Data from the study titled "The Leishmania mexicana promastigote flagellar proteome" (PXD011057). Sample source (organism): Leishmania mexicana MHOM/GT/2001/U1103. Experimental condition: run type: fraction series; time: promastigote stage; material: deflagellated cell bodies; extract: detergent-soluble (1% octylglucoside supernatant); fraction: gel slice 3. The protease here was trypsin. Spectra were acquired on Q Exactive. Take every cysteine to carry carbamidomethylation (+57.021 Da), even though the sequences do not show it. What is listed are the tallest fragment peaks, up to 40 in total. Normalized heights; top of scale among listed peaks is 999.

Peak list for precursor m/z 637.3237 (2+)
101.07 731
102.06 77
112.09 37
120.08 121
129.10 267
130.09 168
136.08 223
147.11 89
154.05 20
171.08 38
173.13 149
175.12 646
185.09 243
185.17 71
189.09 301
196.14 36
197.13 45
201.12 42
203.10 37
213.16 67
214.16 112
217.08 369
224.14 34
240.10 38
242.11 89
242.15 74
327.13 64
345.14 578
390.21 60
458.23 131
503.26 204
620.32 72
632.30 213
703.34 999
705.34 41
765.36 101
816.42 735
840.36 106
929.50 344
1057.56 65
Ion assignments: 175.12 [y1] | 503.26 [y4] | 632.30 [y5] | 703.34 [y6] | 816.42 [y7] | 929.50 [y8] | 1057.56 [y9] | 217.08 [b2] | 345.14 [b3] | 458.23 [b4] | 327.13 [b3-H2O] | 189.09 [a2] | 214.16 [int QL-CO] | 242.15 [int QL] | 101.07 [immonium Q] | 102.06 [immonium E] | 112.09 [immonium R-NH3]
Sequence: SEQLIAENVDR
Estimated probability: 0.99
Modifications: none | Elemental formula: C52H88N16O21 | Calculated mass: 1272.6310 Da | Bond coverage: 7 of 10 | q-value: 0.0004 | Source protein: Paraflagellar rod protein 2C (LMXM_16_1430, E9AQV6) | Location: 394-404 | Measured neutral mass: 1272.633 Da | Stretches of unproven order: S1-E2, N8-D10